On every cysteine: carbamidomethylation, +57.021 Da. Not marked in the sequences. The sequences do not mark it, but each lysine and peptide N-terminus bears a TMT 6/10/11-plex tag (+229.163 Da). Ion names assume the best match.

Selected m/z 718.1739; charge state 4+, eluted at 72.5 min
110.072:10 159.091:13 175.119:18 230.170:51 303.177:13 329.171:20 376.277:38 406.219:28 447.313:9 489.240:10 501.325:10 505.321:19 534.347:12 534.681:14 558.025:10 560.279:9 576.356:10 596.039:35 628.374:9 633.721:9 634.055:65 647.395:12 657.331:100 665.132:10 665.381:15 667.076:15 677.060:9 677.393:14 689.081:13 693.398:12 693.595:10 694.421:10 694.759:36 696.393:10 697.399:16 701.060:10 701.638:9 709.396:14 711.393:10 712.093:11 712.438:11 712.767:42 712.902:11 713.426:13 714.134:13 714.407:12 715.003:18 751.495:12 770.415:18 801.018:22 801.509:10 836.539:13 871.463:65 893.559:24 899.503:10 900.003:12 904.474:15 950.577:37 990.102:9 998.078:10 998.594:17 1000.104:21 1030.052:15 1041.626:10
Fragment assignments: {"175.119": "y1 +R", "303.177": "y2 +Q", "489.240": "y4 +GE", "560.279": "y5 +A", "657.331": "y6 +P", "329.171": "y6++", "770.415": "y7 +L", "871.463": "y8 +T", "501.325": "b7+++", "801.018": "b8++ +V", "534.347": "b8+++", "836.539": "b9++ +A", "558.025": "b9+++", "893.559": "b10++ +N", "596.039": "b10+++", "950.577": "b11++ +N", "634.055": "b11+++", "1000.104": "b12++ +V", "667.076": "b12+++", "1041.626": "b13-H2O++", "230.170": "tag ion", "534.681": "b8+++ 13C"}
Leading candidate: DKLKSELVANNVTLPAGEQR
Conf.: 99%
Next best: n/a
PTMs: only the fixed ones
Formula: C117[13C]12H220N31[15N]3O38
Theoretical neutral mass: 2868.6641 Da
Protein: Lamina-associated polypeptide 2, isoforms alpha/zeta (Tmpo, Q61033)
Protein's organism: Mus musculus
Neutral mass: 2868.666 Da
Order not shown by the fragments: D1-L7, G17-E18

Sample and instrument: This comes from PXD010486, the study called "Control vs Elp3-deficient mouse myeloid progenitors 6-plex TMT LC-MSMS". This sample is of Mus musculus origin. The sample: material: bone marrow myeloid progenitor cells (Lineage- Sca1- Kit+); genotypes mixed: control (Elp3 floxed) and Elp3-deficient (Elp3 floxed vav-iCre), 3 each. Proteolytic enzyme: trypsin. These spectra were measured on Q Exactive.